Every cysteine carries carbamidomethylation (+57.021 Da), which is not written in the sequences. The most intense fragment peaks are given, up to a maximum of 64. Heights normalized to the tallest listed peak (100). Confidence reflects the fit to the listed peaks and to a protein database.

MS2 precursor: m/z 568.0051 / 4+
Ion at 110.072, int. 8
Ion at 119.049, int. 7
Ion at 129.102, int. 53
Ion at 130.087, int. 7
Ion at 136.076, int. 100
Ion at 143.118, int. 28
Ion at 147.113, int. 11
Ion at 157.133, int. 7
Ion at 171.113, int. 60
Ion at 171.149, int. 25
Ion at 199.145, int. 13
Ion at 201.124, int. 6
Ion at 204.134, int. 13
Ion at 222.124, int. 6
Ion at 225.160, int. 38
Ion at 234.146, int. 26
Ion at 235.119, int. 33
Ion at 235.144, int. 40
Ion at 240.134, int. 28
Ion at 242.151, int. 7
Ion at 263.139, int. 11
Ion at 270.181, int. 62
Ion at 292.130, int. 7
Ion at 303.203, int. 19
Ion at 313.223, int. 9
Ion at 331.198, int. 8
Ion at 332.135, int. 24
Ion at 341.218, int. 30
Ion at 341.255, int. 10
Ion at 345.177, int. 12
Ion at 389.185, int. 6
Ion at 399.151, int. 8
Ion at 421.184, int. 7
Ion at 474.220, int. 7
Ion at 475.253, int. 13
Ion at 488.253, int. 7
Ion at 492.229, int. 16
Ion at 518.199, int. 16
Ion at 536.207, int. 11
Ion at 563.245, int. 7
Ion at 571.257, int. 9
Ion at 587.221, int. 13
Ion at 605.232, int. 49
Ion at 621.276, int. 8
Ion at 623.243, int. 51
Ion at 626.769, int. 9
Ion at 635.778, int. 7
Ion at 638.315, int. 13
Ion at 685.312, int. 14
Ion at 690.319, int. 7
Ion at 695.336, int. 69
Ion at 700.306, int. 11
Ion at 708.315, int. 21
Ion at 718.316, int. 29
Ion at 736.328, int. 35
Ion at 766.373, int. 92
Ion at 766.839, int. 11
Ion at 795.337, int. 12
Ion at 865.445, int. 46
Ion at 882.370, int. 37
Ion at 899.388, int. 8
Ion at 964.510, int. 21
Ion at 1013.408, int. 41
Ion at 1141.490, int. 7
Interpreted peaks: y1-H2O = 129.102, y1-NH3 = 130.087, y1 = 147.113, y2 = 234.146, y3-H2O = 345.177, y4-H2O = 474.220, y4 = 492.229, y10(2+) = 571.257, y5 = 621.276, b13-H2O(2+) = 685.312, y6 = 708.315, y7 = 795.337, y8 = 882.370, y9 = 1013.408, y10 = 1141.490
Match: [Carbamyl]-MNPMVPGLTGSKMSSSEEESK [0.90]
Precursor error: -7.0 ppm; Explained intensity: 20%; Bond coverage: 9 of 20; Source protein: Tyrosine--tRNA ligase, cytoplasmic (YARS1, P54577); Position in protein: 211-231; Species: Homo sapiens

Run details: The sample originates from Homo sapiens. Acquired with HCD fragmentation.